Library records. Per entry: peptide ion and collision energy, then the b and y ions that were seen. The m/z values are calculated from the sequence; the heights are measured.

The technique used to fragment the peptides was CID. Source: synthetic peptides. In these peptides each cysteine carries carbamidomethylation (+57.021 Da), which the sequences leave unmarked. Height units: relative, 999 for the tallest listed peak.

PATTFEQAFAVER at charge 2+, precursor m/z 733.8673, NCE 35
(270.14,122) b3
(304.16,143) y2
(346.69,20) y6 2+
(371.19,102) b4
(403.23,245) y3
(474.27,469) y4
(475.24,102) y8 2+
(518.26,306) b5
(548.77,184) y9 2+
(599.30,82) y10 2+
(621.34,775) y5
(647.30,285) b6
(649.82,184) y11 2+
(685.34,102) y12 2+
(692.37,612) y6
(775.36,143) b7
(820.43,652) y7
(846.40,265) b8
(949.47,999) y8
(993.47,224) b9
(1064.50,143) b10
(1096.54,632) y9
(1163.57,122) b11
(1197.59,347) y10
(1292.62,61) b12
(1298.64,387) y11
(1369.67,61) y12

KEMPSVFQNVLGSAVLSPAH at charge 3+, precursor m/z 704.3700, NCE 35
(227.11,20) y2
(324.17,150) y3
(389.19,30) b3
(410.21,10) b7 2+
(411.20,410) y4
(476.27,20) y10 2+
(524.28,210) y5
(525.80,20) y11 2+
(531.26,20) b9 2+
(573.27,20) b5
(580.79,170) b10 2+
(623.35,330) y6
(637.33,160) b11 2+
(665.84,60) b12 2+
(672.34,50) b6
(694.39,40) y7
(720.39,20) y14 2+
(744.88,300) b14 2+
(781.42,50) y8
(794.41,340) b15 2+
(813.44,20) y16 2+
(819.41,20) b7
(838.44,210) y9
(850.96,999) b16 2+
(861.96,40) y17 2+
(894.47,470) b17 2+
(951.53,100) y10
(978.52,10) b19 2+
(1160.58,30) b10

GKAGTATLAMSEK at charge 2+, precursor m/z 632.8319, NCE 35
(186.12,80) b2
(257.16,60) b3
(276.16,10) y2
(314.18,30) b4
(339.68,20) y6 2+
(363.19,110) y3
(415.23,40) b5
(451.74,10) b10 2+
(476.24,20) y9 2+
(486.27,90) b6
(494.23,120) y4
(495.26,20) b11 2+
(565.27,180) y5
(587.31,50) b7
(604.32,70) y12 2+
(678.35,100) y6
(700.40,90) b8
(771.44,70) b9
(779.40,290) y7
(850.43,350) y8
(902.48,120) b10
(951.48,150) y9
(989.51,40) b11
(1008.50,559) y10
(1079.54,999) y11
(1118.55,110) b12

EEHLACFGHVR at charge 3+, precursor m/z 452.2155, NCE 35
(175.12,115) y1
(206.13,90) y3 2+
(234.64,115) y4 2+
(259.09,51) b2
(274.19,103) y2
(290.64,64) b5 2+
(308.17,128) y5 2+
(370.66,51) b6 2+
(388.19,218) y6 2+
(396.15,77) b3
(411.25,231) y3
(423.71,999) y7 2+
(468.27,397) y4
(472.70,13) b8 2+
(480.25,538) y8 2+
(509.24,26) b4
(541.23,38) b9 2+
(548.78,589) y9 2+
(580.27,38) b5
(590.76,64) b10 2+
(613.30,26) y10 2+
(615.34,167) y5
(740.30,51) b6
(775.37,26) y6
(846.40,13) y7

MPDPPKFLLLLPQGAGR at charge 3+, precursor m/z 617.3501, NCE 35
(229.10,20) b2
(244.63,20) y5 2+
(293.16,170) y6 2+
(344.13,70) b3
(349.70,60) y7 2+
(360.20,60) y4
(406.24,20) y8 2+
(407.20,20) b7 2+
(441.18,30) b4
(462.78,20) y9 2+
(463.74,20) b8 2+
(488.26,70) y5
(519.33,50) y10 2+
(520.29,90) b9 2+
(538.23,40) b5
(576.83,340) b10 2+
(585.31,999) y6
(633.37,420) b11 2+
(656.91,30) y12 2+
(666.33,60) b6
(681.90,30) b12 2+
(698.39,160) y7
(705.43,20) y13 2+
(745.93,60) b13 2+
(753.96,110) y14 2+
(774.44,30) b14 2+
(809.95,50) b15 2+
(811.48,110) y8
(813.40,50) b7
(838.47,30) b16 2+
(860.00,30) y16 2+
(924.56,20) y9
(926.48,20) b8
(1039.56,40) b9
(1152.65,70) b10
(1265.73,70) b11

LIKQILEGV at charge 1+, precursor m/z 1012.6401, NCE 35
(355.27,50) b3
(417.23,10) y4
(483.33,340) b4
(596.41,290) b5
(658.38,70) y6
(709.50,420) b6
(786.47,290) y7
(838.54,999) b7
(895.56,340) b8
(899.56,10) y8

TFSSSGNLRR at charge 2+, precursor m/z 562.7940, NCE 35
(175.12,416) y1
(249.12,333) b2
(308.19,83) y5 2+
(331.22,42) y2
(336.16,125) b3
(351.70,125) y6 2+
(395.22,166) y7 2+
(423.19,166) b4
(438.74,375) y8 2+
(444.30,83) y3
(475.74,83) b9 2+
(510.22,166) b5
(512.27,416) y9 2+
(615.37,125) y5
(702.40,458) y6
(789.43,83) y7
(794.37,208) b8
(876.46,166) y8
(950.47,999) b9

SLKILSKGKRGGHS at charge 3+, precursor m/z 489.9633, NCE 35
(201.12,49) b2
(329.22,33) b3
(349.69,66) y7 2+
(414.27,66) b8 2+
(442.30,180) b4
(457.25,147) y9 2+
(478.32,344) b9 2+
(513.79,360) y10 2+
(555.39,33) b5
(556.37,33) b10 2+
(570.34,999) y11 2+
(613.39,33) b12 2+
(634.38,999) y12 2+
(641.35,16) y6
(642.42,33) b6
(681.92,426) b13 2+
(690.93,82) y13 2+
(698.37,66) y7
(770.51,33) b7

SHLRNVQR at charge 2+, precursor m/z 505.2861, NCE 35
(175.12,420) y1
(225.10,689) b2
(303.18,60) y2
(304.67,30) b5 2+
(336.70,60) y5 2+
(338.18,260) b3
(354.20,80) b6 2+
(393.24,170) y6 2+
(402.25,90) y3
(418.23,350) b7 2+
(461.77,130) y7 2+
(494.28,150) b4
(516.29,290) y4
(608.33,90) b5
(672.39,30) y5
(707.39,220) b6
(785.47,30) y6
(835.45,999) b7

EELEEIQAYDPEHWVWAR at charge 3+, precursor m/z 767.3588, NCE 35
(246.16,10) y2
(259.09,70) b2
(372.18,120) b3
(432.24,40) y3
(492.25,50) y7 2+
(501.22,50) b4
(531.30,70) y4
(540.77,470) y8 2+
(598.29,689) y9 2+
(630.26,60) b5
(679.82,430) y10 2+
(715.34,999) y11 2+
(717.38,130) y5
(743.35,110) b6
(779.37,779) y12 2+
(792.35,20) b13 2+
(835.91,979) y13 2+
(854.44,70) y6
(871.40,60) b7
(885.39,30) b14 2+
(900.43,929) y14 2+
(934.92,60) b15 2+
(942.44,60) b8
(964.95,480) y15 2+
(983.48,30) y7
(1021.49,410) y16 2+
(1027.96,30) b16 2+
(1063.48,20) b17 2+
(1080.54,70) y8
(1086.01,40) y17 2+
(1105.50,50) b9
(1317.58,20) b11

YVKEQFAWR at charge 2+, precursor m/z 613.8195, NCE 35
(263.14,30) b2
(361.20,50) y2
(391.23,20) b3
(432.24,60) y3
(482.75,999) y7 2+
(520.28,110) b4
(532.29,90) y8 2+
(579.30,120) y4
(648.34,20) b5
(707.36,240) y5
(795.40,20) b6
(836.40,490) y6
(866.44,30) b7
(964.50,290) y7
(1052.52,30) b8

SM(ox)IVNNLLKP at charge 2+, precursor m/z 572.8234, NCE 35
(235.07,90) b2
(244.17,280) y2
(348.16,90) b3
(357.25,70) y3
(447.23,90) b4
(455.79,30) y8 2+
(470.33,30) y4
(515.29,300) b9 2+
(529.31,20) y9 2+
(561.27,40) b5
(584.38,30) y5
(675.31,40) b6
(698.42,140) y6
(788.40,150) b7
(797.49,180) y7
(901.48,999) b8
(910.57,240) y8
(1029.58,979) b9

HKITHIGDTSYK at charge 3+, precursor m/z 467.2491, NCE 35
(147.11,40) y1
(155.59,10) y2 2+
(266.16,70) b2
(309.18,719) b5 2+
(310.18,70) y2
(335.66,10) y6 2+
(365.72,699) b6 2+
(379.25,30) b3
(392.20,170) y7 2+
(394.23,60) b7 2+
(397.21,20) y3
(451.75,290) b8 2+
(460.73,150) y8 2+
(480.29,120) b4
(498.26,350) y4
(502.27,30) b9 2+
(511.25,60) y9 2+
(545.79,110) b10 2+
(567.79,350) y10 2+
(613.28,200) y5
(617.35,210) b5
(627.32,230) b11 2+
(631.84,370) y11 2+
(670.30,999) y6
(783.39,370) y7
(920.45,20) y8
(1021.49,10) y9